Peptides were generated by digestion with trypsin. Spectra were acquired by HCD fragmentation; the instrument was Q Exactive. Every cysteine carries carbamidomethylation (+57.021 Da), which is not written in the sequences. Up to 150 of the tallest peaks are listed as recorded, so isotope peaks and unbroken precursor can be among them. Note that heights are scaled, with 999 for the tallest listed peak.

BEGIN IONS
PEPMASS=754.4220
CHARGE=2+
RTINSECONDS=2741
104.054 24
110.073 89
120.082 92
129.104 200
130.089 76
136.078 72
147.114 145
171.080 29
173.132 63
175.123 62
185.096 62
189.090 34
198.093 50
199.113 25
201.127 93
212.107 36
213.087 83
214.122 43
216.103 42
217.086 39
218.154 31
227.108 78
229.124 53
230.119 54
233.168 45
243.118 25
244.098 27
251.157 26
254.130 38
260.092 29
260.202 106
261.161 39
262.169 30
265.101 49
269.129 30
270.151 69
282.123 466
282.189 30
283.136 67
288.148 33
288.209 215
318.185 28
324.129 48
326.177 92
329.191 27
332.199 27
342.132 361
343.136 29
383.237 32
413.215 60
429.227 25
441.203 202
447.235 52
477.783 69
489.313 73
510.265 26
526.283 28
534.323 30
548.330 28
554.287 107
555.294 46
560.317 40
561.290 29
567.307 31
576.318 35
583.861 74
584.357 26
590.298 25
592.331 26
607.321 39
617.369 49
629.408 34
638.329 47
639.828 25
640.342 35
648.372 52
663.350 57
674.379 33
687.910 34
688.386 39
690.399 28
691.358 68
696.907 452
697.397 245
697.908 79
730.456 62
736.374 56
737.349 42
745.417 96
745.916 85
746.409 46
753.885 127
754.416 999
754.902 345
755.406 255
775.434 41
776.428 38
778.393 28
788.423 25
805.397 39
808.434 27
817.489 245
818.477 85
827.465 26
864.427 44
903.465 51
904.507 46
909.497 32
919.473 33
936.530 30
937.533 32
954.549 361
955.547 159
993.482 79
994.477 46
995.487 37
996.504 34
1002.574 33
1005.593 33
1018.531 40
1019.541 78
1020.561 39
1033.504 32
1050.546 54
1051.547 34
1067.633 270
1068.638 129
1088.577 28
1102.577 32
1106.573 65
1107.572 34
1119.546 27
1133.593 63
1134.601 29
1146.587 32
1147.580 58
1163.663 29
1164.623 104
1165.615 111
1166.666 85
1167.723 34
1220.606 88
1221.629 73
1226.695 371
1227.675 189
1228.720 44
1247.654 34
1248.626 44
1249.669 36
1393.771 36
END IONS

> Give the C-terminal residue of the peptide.
Lysine, written K.

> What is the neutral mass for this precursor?
1506.829 Da, where the mass equals 2 times (m/z − 1.00728).

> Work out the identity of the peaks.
[(147.114, "y1 +K"), (260.202, "y2 +L"), (489.313, "y4 +TQ"), (617.369, "y5 +Q"), (730.456, "y6 +L"), (817.489, "y7 +S"), (954.549, "y8 +H"), (477.783, "y8++"), (1067.633, "y9 +L"), (534.323, "y9++"), (583.861, "y10++ +V"), (648.372, "y11++ +E"), (696.907, "y12++ +P"), (213.087, "b2 +DP"), (342.132, "b3 +E"), (441.203, "b4 +V"), (554.287, "b5 +L"), (691.358, "b6 +H"), (778.393, "b7 +S"), (1019.541, "b9 +LQ"), (510.265, "b9++"), (1248.626, "b11 +TQ"), (129.104, "y1-H2O"), (130.089, "y1-NH3"), (936.530, "y8-H2O"), (937.533, "y8-NH3"), (687.910, "y12-H2O++"), (688.386, "y12-NH3++"), (324.129, "b3-H2O"), (1102.577, "b10-H2O"), (185.096, "a2"), (663.350, "a6"), (745.417, "precursor-H2O++"), (754.416, "precursor++"), (326.177, "int(PEV)"), (576.318, "int(PEVLH)"), (110.073, "immonium H"), (343.136, "b3 iso1"), (555.294, "b5 iso1"), (745.916, "precursor-H2O++ iso1"), (955.547, "y8 iso1"), (1068.638, "y9 iso1")]

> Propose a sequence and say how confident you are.
DPEVLHSLQTQLK (99%)

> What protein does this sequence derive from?
Angiopoietin-related protein 4 (ANGPTL4, Q9BY76), residues 98 to 110.

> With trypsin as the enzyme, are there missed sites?
No, none.

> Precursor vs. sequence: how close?
Against the calculated m/z of 754.4094, the error is +16.7 ppm.

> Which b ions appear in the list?
b2, b3, b4, b5, b6, b7, b9 and b11.